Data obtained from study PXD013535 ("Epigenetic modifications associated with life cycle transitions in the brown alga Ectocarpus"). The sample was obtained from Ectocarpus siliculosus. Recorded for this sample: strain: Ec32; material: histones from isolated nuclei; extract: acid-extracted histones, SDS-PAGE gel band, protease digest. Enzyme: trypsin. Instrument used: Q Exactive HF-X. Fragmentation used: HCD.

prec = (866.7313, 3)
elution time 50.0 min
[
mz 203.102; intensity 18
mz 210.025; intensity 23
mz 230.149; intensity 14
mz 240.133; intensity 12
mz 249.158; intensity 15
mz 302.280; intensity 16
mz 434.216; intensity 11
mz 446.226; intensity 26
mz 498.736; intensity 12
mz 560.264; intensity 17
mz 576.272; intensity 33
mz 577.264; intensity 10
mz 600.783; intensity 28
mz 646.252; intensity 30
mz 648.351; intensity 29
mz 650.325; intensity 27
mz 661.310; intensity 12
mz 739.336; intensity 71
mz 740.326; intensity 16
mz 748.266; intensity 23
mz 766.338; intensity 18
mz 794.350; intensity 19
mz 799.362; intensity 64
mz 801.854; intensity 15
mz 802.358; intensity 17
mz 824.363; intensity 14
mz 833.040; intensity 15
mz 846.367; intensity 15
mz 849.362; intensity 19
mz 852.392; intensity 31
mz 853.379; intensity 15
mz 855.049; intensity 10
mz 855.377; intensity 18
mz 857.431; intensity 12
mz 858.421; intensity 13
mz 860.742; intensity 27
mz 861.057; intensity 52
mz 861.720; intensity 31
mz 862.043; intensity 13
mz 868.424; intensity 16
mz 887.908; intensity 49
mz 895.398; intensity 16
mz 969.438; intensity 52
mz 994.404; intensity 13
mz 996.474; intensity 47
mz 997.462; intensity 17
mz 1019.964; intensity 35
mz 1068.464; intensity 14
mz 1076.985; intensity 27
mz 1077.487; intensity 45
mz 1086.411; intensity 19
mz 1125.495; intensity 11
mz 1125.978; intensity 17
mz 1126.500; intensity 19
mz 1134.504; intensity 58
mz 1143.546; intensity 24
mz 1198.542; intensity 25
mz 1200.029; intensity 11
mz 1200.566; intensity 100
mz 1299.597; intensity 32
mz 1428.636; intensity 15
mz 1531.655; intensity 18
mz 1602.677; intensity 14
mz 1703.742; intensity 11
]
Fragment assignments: 576.272 -> y5; 739.336 -> y6 +Y; 434.216 -> y7++ +K; 1143.546 -> y9 +FE; 1200.566 -> y10 +G; 600.783 -> y10++; 650.325 -> y11++ +V; 1531.655 -> y13 +CE; 766.338 -> y13++; 1703.742 -> y15 +TA; 852.392 -> y15++; 887.908 -> y16++ +A; 969.438 -> y17++ +Y; 1019.964 -> y18++ +T; 1076.985 -> y19++ +N; 1134.504 -> y20++ +D; 1198.542 -> y21++ +K; 799.362 -> y21+++; 203.102 -> b2 +TT; 446.226 -> b4 +KD; 560.264 -> b5 +N; 661.310 -> b6 +T; 824.363 -> b7 +Y; 895.398 -> b8 +A; 996.474 -> b9 +T; 498.736 -> b9++; 801.854 -> b15++; 1126.500 -> y9-NH3; 1068.464 -> y19-NH3++; 1125.495 -> y20-H2O++; 1125.978 -> y20-NH3++; 860.742 -> parent-H2O+++; 861.057 -> parent-NH3+++; 1299.597 -> parent++; 230.149 -> internal TK; 802.358 -> b15++ iso1; 1077.487 -> y19++ iso1
Sequences that fit: {"TTKDNTYATACEVGFEKYNTADR": "99%"}
Modified residues: none; Monoisotopic mass: 2597.1704 Da; Error: +0.6 ppm; Explained intensity: 71%; Bonds covered: 16 of 22; Protein: Alkaline phosphatase (Esi_0016_0048, D7FLI4); Location: 157-179; Species: Ectocarpus siliculosus; Neutral mass: 2597.172 Da; Order not fixed by the main ion series: C11-E12, N19-R23